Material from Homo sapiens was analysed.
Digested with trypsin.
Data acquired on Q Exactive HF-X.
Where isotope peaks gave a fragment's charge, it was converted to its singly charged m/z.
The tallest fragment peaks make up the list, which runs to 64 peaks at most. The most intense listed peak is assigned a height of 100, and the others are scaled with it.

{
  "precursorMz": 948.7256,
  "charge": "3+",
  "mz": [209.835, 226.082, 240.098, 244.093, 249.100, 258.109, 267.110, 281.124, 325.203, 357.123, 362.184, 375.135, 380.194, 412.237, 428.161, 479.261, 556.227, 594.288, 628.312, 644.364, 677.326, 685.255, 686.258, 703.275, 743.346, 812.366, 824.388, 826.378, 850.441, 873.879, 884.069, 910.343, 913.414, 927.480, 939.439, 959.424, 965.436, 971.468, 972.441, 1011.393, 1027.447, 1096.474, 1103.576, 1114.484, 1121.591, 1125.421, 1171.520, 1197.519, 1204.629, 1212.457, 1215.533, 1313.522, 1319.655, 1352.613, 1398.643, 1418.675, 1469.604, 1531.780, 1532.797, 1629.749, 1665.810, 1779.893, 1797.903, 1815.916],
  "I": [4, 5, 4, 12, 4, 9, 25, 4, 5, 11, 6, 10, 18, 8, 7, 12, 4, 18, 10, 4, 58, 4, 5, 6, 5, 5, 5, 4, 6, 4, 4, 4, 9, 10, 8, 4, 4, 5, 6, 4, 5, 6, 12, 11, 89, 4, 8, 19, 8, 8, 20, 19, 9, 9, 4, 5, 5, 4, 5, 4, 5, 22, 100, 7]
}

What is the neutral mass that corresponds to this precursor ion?
By the relation M = (m/z − 1.00728) × 3, M is 2843.155 Da.

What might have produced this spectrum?
  ENMAQESSIQEQGVTSNTS[Phospho]DSESSSK[Label:2H(4)] (probable, 95%)

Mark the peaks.
1215.533 -> y12-H3PO4, 1313.522 -> y12, 244.093 -> b2, 1114.484 -> y11-H3PO4, 357.123 -> b3-H2O, 375.135 -> b3, 628.312 -> y6, 913.414 -> y9-H3PO4, 1212.457 -> y11, 412.237 -> y4, 428.161 -> b4-H2O, 703.275 -> b6, 743.346 -> y7, 812.366 -> y8-H3PO4, 686.258 -> b6-NH3, 325.203 -> y3, 226.082 -> b2-H2O, 1469.604 -> y14, 1027.447 -> y10-H3PO4, 685.255 -> b6-H2O, 910.343 -> y8, 1011.393 -> y9, 556.227 -> b5-H2O, 1125.421 -> y10

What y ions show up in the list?
y3, y4, y6, y7, y8, y9, y10, y11, y12 and y14.